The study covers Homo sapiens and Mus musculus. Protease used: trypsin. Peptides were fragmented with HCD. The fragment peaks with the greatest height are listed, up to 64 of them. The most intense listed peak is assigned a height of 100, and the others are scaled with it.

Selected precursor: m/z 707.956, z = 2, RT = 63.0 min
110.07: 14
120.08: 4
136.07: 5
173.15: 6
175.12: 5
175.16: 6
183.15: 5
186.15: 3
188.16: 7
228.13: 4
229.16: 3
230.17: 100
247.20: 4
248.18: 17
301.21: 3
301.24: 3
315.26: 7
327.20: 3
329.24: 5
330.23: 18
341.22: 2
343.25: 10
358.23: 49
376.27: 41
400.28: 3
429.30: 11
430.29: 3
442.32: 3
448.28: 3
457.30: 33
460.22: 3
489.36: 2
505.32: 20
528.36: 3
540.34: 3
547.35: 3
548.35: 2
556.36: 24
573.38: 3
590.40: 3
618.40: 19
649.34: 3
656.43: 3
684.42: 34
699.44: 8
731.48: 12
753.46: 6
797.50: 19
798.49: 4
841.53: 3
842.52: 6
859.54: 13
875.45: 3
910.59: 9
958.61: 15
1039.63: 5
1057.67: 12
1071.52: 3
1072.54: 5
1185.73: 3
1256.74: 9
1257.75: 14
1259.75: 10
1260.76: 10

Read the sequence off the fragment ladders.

The precursor, m/z 707.956 with charge state 2+, has neutral mass 1413.897 Da.

y ladder, starting at 19.018 for water plus a proton, read from the C-terminus:
y1 376.27: +357.25 = K(+229.16)
y2 505.32: +129.05 = E
y3 618.40: +113.08 = L/I
y4 731.48: +113.08 = L/I
y5 859.54: +128.06 = Q
y6 958.61: +99.07 = V
y7 1057.67: +99.06 = V
From: last y ion; to: whole peptide (MH+); difference: 357.23 = Q with the terminal +229.16

b series, N-terminal end first, starting from the mass of a proton (1.007):
b1 358.23: +357.22 = Q with the terminal +229.16
b2 457.30: +99.07 = V
b3 556.36: +99.06 = V
b4 684.42: +128.06 = Q
b5 797.50: +113.08 = L/I
b6 910.59: +113.09 = L/I
b7 1039.63: +129.04 = E
From the last b ion to the whole peptide (MH+, less water): 357.26 = K(+229.16)

Peptide matched to the spectrum: (+229.16)-QVVQLIEK(+229.16), computed mass 1413.896 Da. The masses do not tell L from I, so that choice is not read from the ladders.

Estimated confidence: confident, 99%
Peak assignments: internal VQ = 228.13, tag ion = 230.17, internal VVQ = 327.20, a1 = 330.23, b1 = 358.23, y1 = 376.27, a2 = 429.30, b2 = 457.30, y2 = 505.32, a3 = 528.36, b3 = 556.36, y3 = 618.40, a4 = 656.43, b4 = 684.42, precursor-NH3(2+) = 699.44, y4 = 731.48, b5 = 797.50, y5-H2O = 841.53, y5-NH3 = 842.52, y5 = 859.54, b6 = 910.59, y6 = 958.61, b7 = 1039.63, y7 = 1057.67